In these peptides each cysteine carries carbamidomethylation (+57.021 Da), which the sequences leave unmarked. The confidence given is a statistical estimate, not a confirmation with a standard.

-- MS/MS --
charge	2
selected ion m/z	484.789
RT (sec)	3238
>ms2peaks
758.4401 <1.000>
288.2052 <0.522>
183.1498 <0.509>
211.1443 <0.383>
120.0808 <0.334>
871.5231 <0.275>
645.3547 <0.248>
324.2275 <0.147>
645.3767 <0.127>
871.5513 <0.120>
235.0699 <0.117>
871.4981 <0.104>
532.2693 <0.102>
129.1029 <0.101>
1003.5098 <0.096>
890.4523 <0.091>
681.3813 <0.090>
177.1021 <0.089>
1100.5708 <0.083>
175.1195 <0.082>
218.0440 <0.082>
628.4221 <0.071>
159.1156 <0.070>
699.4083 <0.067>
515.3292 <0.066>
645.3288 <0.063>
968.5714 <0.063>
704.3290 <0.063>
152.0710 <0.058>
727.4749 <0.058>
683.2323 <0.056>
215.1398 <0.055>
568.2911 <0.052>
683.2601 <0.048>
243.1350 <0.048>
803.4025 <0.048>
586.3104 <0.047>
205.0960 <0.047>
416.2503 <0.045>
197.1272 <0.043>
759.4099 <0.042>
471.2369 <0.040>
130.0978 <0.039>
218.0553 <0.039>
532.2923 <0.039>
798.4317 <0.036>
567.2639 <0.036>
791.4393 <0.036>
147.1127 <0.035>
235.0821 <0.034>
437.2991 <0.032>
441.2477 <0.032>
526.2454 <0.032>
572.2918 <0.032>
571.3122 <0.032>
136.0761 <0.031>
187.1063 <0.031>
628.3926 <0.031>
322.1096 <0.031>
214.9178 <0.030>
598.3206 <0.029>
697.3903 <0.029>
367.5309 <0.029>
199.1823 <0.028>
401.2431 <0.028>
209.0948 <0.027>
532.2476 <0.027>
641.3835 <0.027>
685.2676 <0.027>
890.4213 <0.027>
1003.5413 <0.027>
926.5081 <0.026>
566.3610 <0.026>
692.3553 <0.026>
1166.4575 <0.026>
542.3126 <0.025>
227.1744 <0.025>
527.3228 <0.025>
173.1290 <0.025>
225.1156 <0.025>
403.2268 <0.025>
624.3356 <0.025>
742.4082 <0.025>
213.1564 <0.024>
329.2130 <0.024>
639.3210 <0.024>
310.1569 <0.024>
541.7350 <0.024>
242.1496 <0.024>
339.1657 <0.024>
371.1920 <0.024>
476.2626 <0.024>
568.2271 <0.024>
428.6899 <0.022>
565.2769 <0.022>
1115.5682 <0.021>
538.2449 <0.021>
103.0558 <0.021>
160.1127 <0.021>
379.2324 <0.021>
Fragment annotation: 175.12 = y1 +R, 288.21 = y2 +I, 403.23 = y3 +D, 532.27 = y4 +E, 645.35 = y5 +I, 758.44 = y6 +L, 871.52 = y7 +L, 211.14 = b2 +PL, 324.23 = b3 +L, 566.36 = b5 +IE, 681.38 = b6 +D, 183.15 = a2, 968.57 = parent, 199.18 = int(LL-CO), 215.14 = int(IE-CO), 227.17 = int(LL), 243.14 = int(IE)
Ranked matches:
1. PLLIEDIR, probability 99%
Modifications: none

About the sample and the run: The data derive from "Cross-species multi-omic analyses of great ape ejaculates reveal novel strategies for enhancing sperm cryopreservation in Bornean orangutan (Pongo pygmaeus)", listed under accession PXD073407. Organisms in this study: Pan troglodytes and Pongo pygmaeus. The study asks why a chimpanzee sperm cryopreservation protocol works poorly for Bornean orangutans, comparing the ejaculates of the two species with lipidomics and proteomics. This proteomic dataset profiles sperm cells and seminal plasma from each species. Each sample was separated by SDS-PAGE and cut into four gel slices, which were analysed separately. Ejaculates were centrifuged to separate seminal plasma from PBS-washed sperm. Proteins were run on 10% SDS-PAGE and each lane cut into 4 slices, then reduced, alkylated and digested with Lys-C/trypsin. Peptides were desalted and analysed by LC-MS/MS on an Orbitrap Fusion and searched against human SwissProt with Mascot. Sample conditions: material: sperm cells. Proteins were subjected to digestion with trypsin. The mass spectrometer was Orbitrap Fusion.